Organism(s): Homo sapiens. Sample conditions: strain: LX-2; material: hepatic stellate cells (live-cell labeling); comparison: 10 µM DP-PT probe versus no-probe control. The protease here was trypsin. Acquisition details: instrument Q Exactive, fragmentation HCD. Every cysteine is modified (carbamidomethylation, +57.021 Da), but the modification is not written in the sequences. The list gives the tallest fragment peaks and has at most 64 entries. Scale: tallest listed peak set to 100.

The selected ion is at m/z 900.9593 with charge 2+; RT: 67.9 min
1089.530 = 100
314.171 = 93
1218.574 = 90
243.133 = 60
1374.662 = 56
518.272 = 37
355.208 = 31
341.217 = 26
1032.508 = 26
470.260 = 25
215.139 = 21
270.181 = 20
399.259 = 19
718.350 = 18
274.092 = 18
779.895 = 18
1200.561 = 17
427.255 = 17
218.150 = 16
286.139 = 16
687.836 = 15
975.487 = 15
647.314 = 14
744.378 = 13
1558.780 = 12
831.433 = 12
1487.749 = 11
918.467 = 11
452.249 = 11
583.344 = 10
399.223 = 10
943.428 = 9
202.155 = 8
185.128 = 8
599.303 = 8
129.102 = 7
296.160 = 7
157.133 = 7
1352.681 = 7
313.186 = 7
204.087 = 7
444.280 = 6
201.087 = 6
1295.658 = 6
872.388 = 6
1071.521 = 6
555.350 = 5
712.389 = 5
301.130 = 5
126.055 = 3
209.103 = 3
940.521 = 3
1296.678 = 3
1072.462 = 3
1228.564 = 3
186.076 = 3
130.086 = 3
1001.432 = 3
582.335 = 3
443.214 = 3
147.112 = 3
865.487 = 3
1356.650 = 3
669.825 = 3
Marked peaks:
ion	m/z
y(1)	147.112
y(2)	218.150
y(3)	355.208
y(4)	518.272
y(5)	647.314
y(6)	718.350
y(7)	831.433
y(8)	918.467
y(9)	975.487
y(10)	1032.508
y(11)	1089.530
y(12)	1218.574
y(13)	1374.662
y(13)(2+)	687.836
y(14)	1487.749
y(14)(2+)	744.378
y(15)	1558.780
y(15)(2+)	779.895
b(2)	243.133
b(3)	314.171
b(4)	427.255
b(5)	583.344
b(6)	712.389
y(1)-H2O	129.102
y(1)-NH3	130.086
y(11)-H2O	1071.521
y(12)-H2O	1200.561
y(13)-H2O	1356.650
b(3)-H2O	296.160
a(2)	215.139
a(4)	399.259
a(5)	555.350
internal AL-CO	157.133
internal AL	185.128
internal EA	201.087
internal HA	209.103
internal LK[Formyl]	270.181
internal K[Formyl]E	286.139
internal YH	301.130
internal ALK[Formyl]	341.217
internal LK[Formyl]E	399.223
internal EALK[Formyl]	470.260
Possible sequences:
1. LEALK[Formyl]EGGGSLAEYHAK (0.90)
Mods: formylation on K5; Theoretical neutral mass: 1799.9054 Da; Error: -0.7 ppm; Organism: Bos taurus; Order not shown by the fragments: L1-E2